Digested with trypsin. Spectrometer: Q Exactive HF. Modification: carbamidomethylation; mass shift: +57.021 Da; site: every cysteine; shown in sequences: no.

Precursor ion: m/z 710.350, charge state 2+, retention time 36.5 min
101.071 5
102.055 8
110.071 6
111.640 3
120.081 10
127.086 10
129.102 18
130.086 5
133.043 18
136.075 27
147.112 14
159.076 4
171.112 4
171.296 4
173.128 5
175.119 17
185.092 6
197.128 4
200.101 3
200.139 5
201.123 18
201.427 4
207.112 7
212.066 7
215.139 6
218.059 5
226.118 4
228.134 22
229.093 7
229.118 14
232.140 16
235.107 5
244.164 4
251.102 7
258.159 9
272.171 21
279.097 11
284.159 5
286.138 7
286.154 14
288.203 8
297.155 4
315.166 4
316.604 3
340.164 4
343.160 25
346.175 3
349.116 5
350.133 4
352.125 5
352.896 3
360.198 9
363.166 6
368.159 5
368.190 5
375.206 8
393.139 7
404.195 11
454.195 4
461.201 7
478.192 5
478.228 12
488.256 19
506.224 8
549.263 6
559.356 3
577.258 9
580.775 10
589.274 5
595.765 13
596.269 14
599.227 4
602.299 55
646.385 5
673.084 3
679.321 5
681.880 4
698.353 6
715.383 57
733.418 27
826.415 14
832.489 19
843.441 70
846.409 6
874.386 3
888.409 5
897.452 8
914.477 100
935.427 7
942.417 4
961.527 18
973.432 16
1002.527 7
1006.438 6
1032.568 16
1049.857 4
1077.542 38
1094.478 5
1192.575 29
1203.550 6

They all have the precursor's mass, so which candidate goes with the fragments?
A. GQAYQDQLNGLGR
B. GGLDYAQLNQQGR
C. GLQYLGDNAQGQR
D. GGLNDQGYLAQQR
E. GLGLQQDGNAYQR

B fits best. Matched b and y ions by option: 2 for A, 14 for B, 4 for C, 3 for D and 4 for E.

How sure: 0.99
Ions assigned:
175.119 → y1
232.140 → y2
360.198 → y3
488.256 → y4
602.299 → y5
715.383 → y6
843.441 → y7
914.477 → y8
1077.542 → y9
1192.575 → y10
228.134 → b3
343.160 → b4
506.224 → b5
577.258 → b6
698.353 → y6-NH3
826.415 → y7-NH3
897.452 → y8-NH3
200.139 → a3
315.166 → a4
478.228 → a5
549.263 → a6
171.112 → int. GL
200.101 → int. AQ
201.123 → int. LD-CO
207.112 → int. YA-CO
229.118 → int. LD
235.107 → int. YA
251.102 → int. DY-CO
279.097 → int. DY
286.138 → int. GLD
350.133 → int. DYA
363.166 → int. YAQ
478.192 → int. DYAQ
101.071 → imm Q
136.075 → imm Y